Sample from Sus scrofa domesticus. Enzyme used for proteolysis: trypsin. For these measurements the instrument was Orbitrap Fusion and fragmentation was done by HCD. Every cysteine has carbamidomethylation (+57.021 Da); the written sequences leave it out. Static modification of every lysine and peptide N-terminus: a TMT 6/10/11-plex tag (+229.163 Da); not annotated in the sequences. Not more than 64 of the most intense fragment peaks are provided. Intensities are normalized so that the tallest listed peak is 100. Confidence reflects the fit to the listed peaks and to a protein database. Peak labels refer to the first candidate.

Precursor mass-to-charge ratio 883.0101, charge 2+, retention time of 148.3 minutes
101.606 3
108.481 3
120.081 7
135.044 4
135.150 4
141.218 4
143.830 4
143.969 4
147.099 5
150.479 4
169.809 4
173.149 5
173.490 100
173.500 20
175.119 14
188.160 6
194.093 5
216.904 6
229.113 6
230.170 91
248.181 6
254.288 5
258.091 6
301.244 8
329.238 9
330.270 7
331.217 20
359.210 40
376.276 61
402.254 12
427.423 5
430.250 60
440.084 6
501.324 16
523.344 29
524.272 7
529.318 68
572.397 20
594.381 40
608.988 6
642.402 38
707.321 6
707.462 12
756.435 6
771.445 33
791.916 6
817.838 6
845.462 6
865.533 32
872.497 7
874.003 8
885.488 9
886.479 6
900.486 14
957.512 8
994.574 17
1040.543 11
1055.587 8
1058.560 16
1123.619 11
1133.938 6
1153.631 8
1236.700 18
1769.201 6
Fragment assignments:
120.081 → imm(F)
230.170 → intact tag
331.217 → a1
359.210 → b1
376.276 → y1
402.254 → a2
430.250 → b2
501.324 → a3
523.344 → y2
529.318 → b3
594.381 → y3
642.402 → b4
707.462 → y4
771.445 → b5
865.533 → y6
872.497 → a6
874.003 → precursor-H2O^2
900.486 → b6
957.512 → b7
994.574 → y7
1040.543 → b8-H2O
1058.560 → b8
1123.619 → y8
1153.631 → b9-H2O
1236.700 → y9
Matches:
- EAVLEEGTIAFK [0.99]
Mass error: -1.0 ppm
Explained intensity: 66%
Bonds covered: 11 of 11
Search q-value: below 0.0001
Protein match: Platelet glycoprotein 4 (CD36, A0A0B8RW07)
Position in protein: 41-52
Protein's organism: Sus scrofa